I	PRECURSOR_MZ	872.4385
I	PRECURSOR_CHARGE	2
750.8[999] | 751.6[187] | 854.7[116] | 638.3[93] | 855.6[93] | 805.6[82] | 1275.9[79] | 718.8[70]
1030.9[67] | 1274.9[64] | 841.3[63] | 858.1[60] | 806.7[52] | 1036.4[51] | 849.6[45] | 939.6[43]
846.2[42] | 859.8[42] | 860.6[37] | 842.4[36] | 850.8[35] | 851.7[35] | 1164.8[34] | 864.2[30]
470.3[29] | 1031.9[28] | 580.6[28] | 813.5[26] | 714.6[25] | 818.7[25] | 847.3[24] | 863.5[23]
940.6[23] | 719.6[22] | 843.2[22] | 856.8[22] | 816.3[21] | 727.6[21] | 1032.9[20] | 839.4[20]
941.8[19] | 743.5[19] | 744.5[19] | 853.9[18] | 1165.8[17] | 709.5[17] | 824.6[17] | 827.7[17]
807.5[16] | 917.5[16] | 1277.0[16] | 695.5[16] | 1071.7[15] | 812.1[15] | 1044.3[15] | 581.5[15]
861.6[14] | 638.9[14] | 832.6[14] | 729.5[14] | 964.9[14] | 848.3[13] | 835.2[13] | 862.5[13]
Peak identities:
b_5+	470.3
y_6+	580.6
y_14++	638.3
b_7+	714.6
y_17++	750.8
y_9+	805.6
y_9+ isotope	806.7
y_18++	816.3
b_10+	939.6
b_10+ isotope	940.6
y_12+	1030.9
y_12+ isotope	1031.9
b_13+	1164.8
b_13+ isotope	1165.8
y_14+	1274.9
Top candidate: LMPGAPM[Oxidation]PGAPGAPGGPPR
Estimated confidence: probable
PTMs: oxidation on M7
Monoisotopic mass: 1742.8596 Da
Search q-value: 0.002

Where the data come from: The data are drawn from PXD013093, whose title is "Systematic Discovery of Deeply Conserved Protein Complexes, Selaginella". The sample was sourced from Selaginella moellendorffii. Sample conditions: run type: fraction series; material: green tissue; extract: native protein extract, size exclusion chromatography; fraction: SEC fraction 20. Enzymatic digestion was performed using trypsin. The measurements were made on Orbitrap Fusion Lumos. Low-resolution MS/MS; allow 0.5 m/z on fragment masses.